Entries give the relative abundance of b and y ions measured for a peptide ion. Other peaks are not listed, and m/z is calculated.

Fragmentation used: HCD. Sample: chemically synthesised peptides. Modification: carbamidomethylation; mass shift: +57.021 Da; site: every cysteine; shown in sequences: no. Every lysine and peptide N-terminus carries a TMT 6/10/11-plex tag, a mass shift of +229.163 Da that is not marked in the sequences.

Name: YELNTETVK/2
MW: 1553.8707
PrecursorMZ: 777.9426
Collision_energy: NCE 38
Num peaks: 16
376.2757 100 y1
393.2336 51 b1
475.3441 31 y2
522.2761 98 b2
576.3918 44 y3
635.3602 32 b3
705.4344 20 y4
749.4031 34 b4
806.4821 21 y5
850.4508 16 b5
920.5250 24 y6
979.4934 24 b6
1033.6091 16 y7
1080.5410 19 b7
1162.6517 16 y8
1179.6095 10 b8

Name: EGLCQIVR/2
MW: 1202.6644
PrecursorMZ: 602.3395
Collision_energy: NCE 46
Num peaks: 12
175.1190 100 y1
274.1874 14 y2
359.2128 27 b1
387.2714 8 y3
416.2343 60 b2
515.3300 6 y4
529.3184 97 b3
675.3607 8 y5
689.3490 57 b4
817.4075 38 b5
845.4662 25 y7
930.4916 2 b6

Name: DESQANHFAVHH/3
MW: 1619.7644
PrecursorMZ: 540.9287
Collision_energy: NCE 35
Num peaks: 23
156.0768 100 y1
293.1357 8 y2
345.1971 4 b1
374.1879 8 y6++
392.2041 2 y3
463.2412 7 y4
474.2397 6 b2
506.2383 38 b7++
561.2718 7 b3
579.7725 28 b8++
610.3096 11 y5
615.2911 57 b9++
664.8253 25 b10++
689.3303 12 b4
733.3547 7 b11++
747.3685 4 y6
760.3675 11 b5
861.4114 2 y7
874.4104 22 b6
1011.4693 2 b7
1158.5377 2 b8
1229.5748 2 b9
1328.6432 2 b10

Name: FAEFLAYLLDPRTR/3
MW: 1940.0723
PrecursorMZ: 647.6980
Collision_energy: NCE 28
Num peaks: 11
175.1190 2 y1
265.1639 100 y4++
529.3205 4 y4
577.3184 1 b3
644.3475 2 y5
724.3867 2 b4
757.4315 1 y6
837.4708 2 b5
908.5079 3 b6
1071.5713 2 b7
1412.7664 6 b10

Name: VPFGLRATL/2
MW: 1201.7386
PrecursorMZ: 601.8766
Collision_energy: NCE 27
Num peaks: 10
233.1496 3 y2
329.2386 100 b1
437.7609 3 y8++
450.2869 10 b6++
485.8054 3 b7++
536.3292 6 b8++
573.3719 3 y5
630.3933 4 y6
743.4653 1 b5
874.5145 45 y8

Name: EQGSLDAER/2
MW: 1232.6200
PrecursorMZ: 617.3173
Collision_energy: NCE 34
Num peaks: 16
175.1190 59 y1
304.1616 3 y2
359.2128 23 b1
375.1987 100 y3
487.2714 9 b2
490.2256 3 y4
544.2928 5 b3
603.3097 4 y5
631.3249 13 b4
690.3417 1 y6
744.4089 7 b5
747.3632 7 y7
859.4359 51 b6
875.4218 7 y8
930.4730 7 b7
1059.5156 12 b8

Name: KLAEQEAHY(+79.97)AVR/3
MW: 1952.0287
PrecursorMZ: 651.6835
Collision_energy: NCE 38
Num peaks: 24
175.1190 100 y1
274.1874 7 y2
294.2177 26 b1++
345.2245 7 y3
350.7597 35 b2++
363.1602 23 y5++
386.2783 57 b3++
450.7996 64 b4++
514.8289 39 b5++
579.3502 69 b6++
587.4281 11 b1
588.2542 26 y4
614.8687 70 b7++
683.3982 36 b8++
725.3130 29 y5
796.3502 44 y6
804.9130 27 b9++
840.4316 24 b10++
889.9658 23 b11++
925.3928 12 y7
1182.4939 8 y9
1228.7301 10 b7
1253.5310 9 y10
1366.6151 10 y11

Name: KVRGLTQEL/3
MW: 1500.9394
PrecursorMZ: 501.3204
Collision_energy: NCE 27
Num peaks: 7
132.1019 41 y1
261.1445 6 y2
421.8025 3 b3++
506.8552 12 b5++
557.3790 18 b6++
621.4083 74 b7++
685.9296 100 b8++

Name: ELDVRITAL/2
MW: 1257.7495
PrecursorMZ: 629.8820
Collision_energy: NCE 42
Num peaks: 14
132.1019 6 y1
203.1390 7 y2
304.1867 2 y3
359.2128 25 b1
421.7503 14 b5++
472.2969 14 b2
478.2923 1 b6++
528.8162 4 b7++
564.3347 3 b8++
587.3238 100 b3
672.4403 76 y6
686.3922 11 b4
787.4672 4 y7
900.5513 5 y8

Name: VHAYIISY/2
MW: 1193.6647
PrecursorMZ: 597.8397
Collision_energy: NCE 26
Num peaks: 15
182.0812 10 y1
269.1132 28 y2
329.2386 1 b1
350.7026 79 b4++
382.1973 5 y3
407.2447 100 b5++
463.7867 17 b6++
466.2975 6 b2
495.2813 2 y4
507.3027 17 b7++
537.3347 19 b3
700.3979 49 b4
813.4821 55 b5
926.5661 20 b6
1013.5981 2 b7

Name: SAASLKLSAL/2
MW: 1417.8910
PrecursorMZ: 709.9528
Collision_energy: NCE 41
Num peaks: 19
132.1019 2 y1
203.1390 2 y2
290.1711 1 y3
317.2022 58 b1
388.2393 57 b2
403.2551 1 y4
459.2765 62 b3
508.8289 82 b6++
546.3085 100 b4
565.3709 30 b7++
608.8869 38 b8++
644.4055 9 b9++
659.3926 51 b5
760.5130 24 y5
873.5970 9 y6
960.6291 10 y7
1016.6505 2 b6
1031.6663 10 y8
1102.7034 8 y9

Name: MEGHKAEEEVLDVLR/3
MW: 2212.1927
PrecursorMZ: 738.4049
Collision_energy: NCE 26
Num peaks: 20
175.1190 25 y1
288.2030 6 y2
387.2714 65 y3
490.2533 14 b2
521.2994 12 b5++
547.2748 5 b3
556.8180 9 b6++
621.3393 21 b7++
685.8606 18 b8++
750.3818 16 b9++
765.4404 10 y11++
799.9161 8 b10++
856.4581 9 b11++
862.4807 23 y13++
913.9716 100 b12++
927.0020 9 y14++
963.5058 21 b13++
972.5360 12 y8
1020.0478 22 b14++
1172.6157 10 y10

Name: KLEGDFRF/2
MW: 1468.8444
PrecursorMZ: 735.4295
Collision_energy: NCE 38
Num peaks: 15
166.0863 4 y1
322.1874 65 y2
443.7917 1 b4++
469.2558 100 y3
501.3052 24 b5++
574.8394 3 b6++
587.4281 18 b1
641.3042 7 y5
652.8900 6 b7++
700.5121 4 b2
770.3468 1 y6
829.5547 6 b3
883.4308 3 y7
886.5762 2 b4
1001.6031 42 b5

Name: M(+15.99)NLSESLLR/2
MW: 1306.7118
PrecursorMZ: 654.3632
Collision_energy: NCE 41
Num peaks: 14
175.1190 100 y1
288.2030 7 y2
377.2056 3 b1
401.2871 5 y3
488.3191 31 y4
491.2485 7 b2
604.3326 7 b3
617.3617 8 y5
704.3937 11 y6
817.4778 12 y7
820.4072 5 b5
907.4393 7 b6
931.5208 29 y8
1020.5233 2 b7